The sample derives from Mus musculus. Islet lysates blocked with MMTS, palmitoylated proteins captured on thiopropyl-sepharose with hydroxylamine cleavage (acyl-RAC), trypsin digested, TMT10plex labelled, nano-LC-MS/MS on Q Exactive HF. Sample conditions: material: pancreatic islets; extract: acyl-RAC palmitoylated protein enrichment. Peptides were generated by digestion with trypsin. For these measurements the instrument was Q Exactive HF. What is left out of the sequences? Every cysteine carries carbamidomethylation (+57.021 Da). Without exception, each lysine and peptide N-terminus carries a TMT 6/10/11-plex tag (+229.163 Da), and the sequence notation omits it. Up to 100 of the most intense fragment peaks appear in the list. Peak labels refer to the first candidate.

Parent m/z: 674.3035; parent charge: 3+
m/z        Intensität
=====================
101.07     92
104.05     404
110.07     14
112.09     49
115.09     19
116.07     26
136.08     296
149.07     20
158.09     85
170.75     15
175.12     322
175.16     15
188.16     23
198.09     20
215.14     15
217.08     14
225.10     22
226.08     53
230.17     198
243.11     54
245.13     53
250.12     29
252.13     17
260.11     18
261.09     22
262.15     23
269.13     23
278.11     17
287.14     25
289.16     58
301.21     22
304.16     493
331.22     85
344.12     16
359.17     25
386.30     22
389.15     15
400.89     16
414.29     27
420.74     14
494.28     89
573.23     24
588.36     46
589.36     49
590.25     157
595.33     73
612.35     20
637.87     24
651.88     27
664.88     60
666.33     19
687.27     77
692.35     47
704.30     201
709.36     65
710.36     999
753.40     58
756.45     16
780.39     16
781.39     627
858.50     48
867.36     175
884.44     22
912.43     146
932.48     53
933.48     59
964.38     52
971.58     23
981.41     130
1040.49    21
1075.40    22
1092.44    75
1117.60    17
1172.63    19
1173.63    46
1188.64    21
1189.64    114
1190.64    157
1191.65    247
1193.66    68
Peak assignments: 175.12 [y1+], 304.16 [y2+], 590.25 [y5+], 704.30 [y6+], 867.36 [y7+], 981.41 [y8+], 331.22 [b1+], 494.28 [b2+], 595.33 [b3+], 710.36 [b4+], 781.39 [b5+], 912.43 [b6+], 1040.49 [b7+], 158.09 [y1-NH3+], 287.14 [y2-NH3+], 573.23 [y5-NH3+], 687.27 [y6-NH3+], 964.38 [y8-NH3+], 1092.44 [y9-NH3+], 692.35 [b4-H2O+], 753.40 [a5+], 884.44 [a6+], 217.08 [int(TD)], 243.11 [int(QN)], 250.12 [int(NY-CO)], 260.11 [int(MQ)], 278.11 [int(NY)], 101.07 [immonium Q], 104.05 [immonium M], 112.09 [immonium R-NH3], 136.08 [immonium Y], 230.17 [whole tag]
Proposed peptides:
  TYTDAMQNYNGNDER	0.99
Mods: only the fixed ones
Formula: C80[13C]4H126N23[15N]O32S
Error: +4.5 ppm
Matched intensity: 74%
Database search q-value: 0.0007